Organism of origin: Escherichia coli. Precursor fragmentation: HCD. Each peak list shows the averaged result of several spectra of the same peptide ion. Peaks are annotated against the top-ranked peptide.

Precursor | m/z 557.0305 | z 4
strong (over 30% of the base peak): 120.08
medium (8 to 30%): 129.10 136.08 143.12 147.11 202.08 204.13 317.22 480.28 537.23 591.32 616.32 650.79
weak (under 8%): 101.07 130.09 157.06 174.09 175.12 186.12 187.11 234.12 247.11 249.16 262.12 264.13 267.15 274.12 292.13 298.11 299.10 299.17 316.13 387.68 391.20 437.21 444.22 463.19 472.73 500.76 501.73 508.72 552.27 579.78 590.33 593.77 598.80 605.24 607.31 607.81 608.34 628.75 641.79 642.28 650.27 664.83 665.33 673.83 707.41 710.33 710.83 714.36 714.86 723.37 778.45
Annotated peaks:
147.11  y1
204.13  y2
317.22  y3
480.28  y4
608.34  y5
707.41  y6
778.45  y7
202.08  b2
316.13  b3
463.19  b4
129.10  y1-H2O
130.09  y1-NH3
186.12  y2-H2O
187.11  y2-NH3
591.32  y5-NH3
664.83  y12-H2O^2+
665.33  y12-NH3^2+
714.36  y13-H2O^2+
714.86  y13-NH3^2+
298.11  b3-H2O
299.10  b3-NH3
174.09  a2
234.12  int NF-CO
262.12  int NF
264.13  int QY-CO
292.13  int QY
299.17  int AVQ
391.20  int VQY
101.07  Imm-Q
120.08  Imm-F
136.08  Imm-Y
Plausible peptides:
  NSNFFGLVDGLNFAVQYLGK with a sodium ion in place of a proton (+21.982 Da) (unlocalised) (confidence 99%)